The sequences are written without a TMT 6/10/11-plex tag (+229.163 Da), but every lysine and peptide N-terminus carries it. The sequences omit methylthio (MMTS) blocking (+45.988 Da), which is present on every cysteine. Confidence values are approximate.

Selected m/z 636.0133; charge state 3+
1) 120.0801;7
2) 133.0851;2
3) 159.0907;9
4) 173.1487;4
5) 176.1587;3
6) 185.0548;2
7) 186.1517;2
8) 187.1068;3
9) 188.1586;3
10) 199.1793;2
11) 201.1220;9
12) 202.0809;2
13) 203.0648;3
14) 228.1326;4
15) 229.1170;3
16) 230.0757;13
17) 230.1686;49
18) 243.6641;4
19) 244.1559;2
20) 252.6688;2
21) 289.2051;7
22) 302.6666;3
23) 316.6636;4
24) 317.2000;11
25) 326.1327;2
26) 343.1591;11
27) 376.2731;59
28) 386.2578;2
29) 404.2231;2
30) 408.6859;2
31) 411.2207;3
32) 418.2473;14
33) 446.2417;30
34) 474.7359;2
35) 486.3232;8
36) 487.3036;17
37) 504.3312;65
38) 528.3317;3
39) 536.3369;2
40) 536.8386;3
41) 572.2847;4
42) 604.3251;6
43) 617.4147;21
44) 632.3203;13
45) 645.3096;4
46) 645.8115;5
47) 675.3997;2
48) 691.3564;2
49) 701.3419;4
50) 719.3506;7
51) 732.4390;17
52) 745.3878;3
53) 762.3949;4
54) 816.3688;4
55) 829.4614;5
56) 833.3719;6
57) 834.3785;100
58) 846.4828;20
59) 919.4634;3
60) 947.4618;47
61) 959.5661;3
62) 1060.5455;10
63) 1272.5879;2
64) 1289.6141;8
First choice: SEWSDLLNDLQK
ID confidence: 0.99
Lower-ranked matches: none
Matched intensity: 87%
Backbone bonds with an ion: 11 of 11
Observed mass: 1905.018 Da
Ion assignments:
834.38	b5
504.33	y2
376.27	y1
230.17	intact tag
947.46	b6
446.24	b2
617.41	y3
846.48	y5
487.30	y2-NH3
732.44	y4
418.25	a2
230.08	int(ND)
632.32	b3
317.20	b1
343.16	int(LND)
1060.55	b7
201.12	int(DL-CO)
159.09	W immonium
1289.61	b9
486.32	y2-H2O
289.21	a1
719.35	b4
604.33	a3
829.46	y5-NH3
816.37	b5-H2O
701.34	b4-H2O
228.13	int(LN)
919.46	a6
229.12	int(DL)
203.06	int(SD)
959.57	y6
202.08	int(ND-CO)
185.05	int(SD-H2O)
244.16	y2-NH3++
252.67	y2++
1272.59	b9-NH3
691.36	a4

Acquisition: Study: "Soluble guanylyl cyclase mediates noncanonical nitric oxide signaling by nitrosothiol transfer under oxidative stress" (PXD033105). The study's record names Mus musculus and Rattus norvegicus. Digestion: trypsin. The mass spectrometer used for acquisition was Q Exactive HF.